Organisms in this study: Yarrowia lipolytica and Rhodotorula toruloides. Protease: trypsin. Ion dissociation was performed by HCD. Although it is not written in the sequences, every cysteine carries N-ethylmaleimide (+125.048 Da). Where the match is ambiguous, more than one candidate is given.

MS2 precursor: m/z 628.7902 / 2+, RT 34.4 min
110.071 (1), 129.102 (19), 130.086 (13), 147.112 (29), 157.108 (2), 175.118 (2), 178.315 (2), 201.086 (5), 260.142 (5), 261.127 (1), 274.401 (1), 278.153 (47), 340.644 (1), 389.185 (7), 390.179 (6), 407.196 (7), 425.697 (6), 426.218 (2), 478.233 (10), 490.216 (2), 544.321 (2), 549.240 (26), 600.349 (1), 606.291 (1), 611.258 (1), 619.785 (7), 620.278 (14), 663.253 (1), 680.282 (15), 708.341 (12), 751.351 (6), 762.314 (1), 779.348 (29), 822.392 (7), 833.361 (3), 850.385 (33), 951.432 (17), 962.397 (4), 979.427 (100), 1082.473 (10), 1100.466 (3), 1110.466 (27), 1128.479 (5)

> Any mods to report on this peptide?
No, none to report.

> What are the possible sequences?
  RYNDMVAEMK: 99%

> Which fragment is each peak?
  129.102 y1-H2O+
  130.086 y1-NH3+
  147.112 y1+
  201.086 int. AE
  260.142 y2-H2O+
  261.127 y2-NH3+
  278.153 y2+
  340.644 b5++
  389.185 y3-H2O+
  390.179 b6++
  407.196 y3+
  425.697 b7++
  478.233 y4+
  490.216 b8++
  549.240 b4+
  619.785 parent-H2O++
  620.278 parent-NH3++
  663.253 b5-NH3+
  680.282 b5+
  708.341 y6+
  751.351 a6+
  762.314 b6-NH3+
  779.348 b6+
  822.392 a7+
  833.361 b7-NH3+
  850.385 b7+
  951.432 a8+
  962.397 b8-NH3+
  979.427 b8+
  1082.473 y9-H2O+
  1100.466 y9+
  1110.466 b9+

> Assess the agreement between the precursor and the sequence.
With a calculated m/z of 628.7917, the error comes to -2.5 ppm.

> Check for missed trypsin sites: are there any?
The enzyme failed to cut after R1, giving a count of 1.